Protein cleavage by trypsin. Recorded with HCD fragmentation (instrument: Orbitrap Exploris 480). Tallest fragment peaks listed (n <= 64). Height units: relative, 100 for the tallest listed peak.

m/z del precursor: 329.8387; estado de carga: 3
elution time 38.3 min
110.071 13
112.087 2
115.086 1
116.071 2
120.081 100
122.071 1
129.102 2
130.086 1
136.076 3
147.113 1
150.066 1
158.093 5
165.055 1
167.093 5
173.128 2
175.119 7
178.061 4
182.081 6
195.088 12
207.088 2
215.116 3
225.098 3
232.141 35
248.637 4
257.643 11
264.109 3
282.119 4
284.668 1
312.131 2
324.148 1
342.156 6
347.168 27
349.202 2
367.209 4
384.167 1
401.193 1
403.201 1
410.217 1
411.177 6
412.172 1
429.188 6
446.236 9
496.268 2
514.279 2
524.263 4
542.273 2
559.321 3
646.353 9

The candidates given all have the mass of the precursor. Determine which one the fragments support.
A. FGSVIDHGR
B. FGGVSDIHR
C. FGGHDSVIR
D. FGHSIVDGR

Choice D (FGHSIVDGR). Matched b and y ions per candidate: 2 for A, 1 for B, 1 for C and 9 for D.

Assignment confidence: 0.99
Marked peaks: 175.119 y1, 232.141 y2, 347.168 y3, 446.236 y4, 559.321 y5, 646.353 y6, 342.156 b3, 429.188 b4, 542.273 b5, 158.093 y1-NH3, 215.116 y2-NH3, 324.148 b3-H2O, 411.177 b4-H2O, 524.263 b5-H2O, 401.193 a4, 514.279 a5, 167.093 GH-CO internal, 195.088 GH internal, 207.088 HS-H2O internal, 225.098 HS internal, 264.109 GHS-H2O internal, 282.119 GHS internal, 110.071 Imm-H, 112.087 Imm-R-NH3, 120.081 Imm-F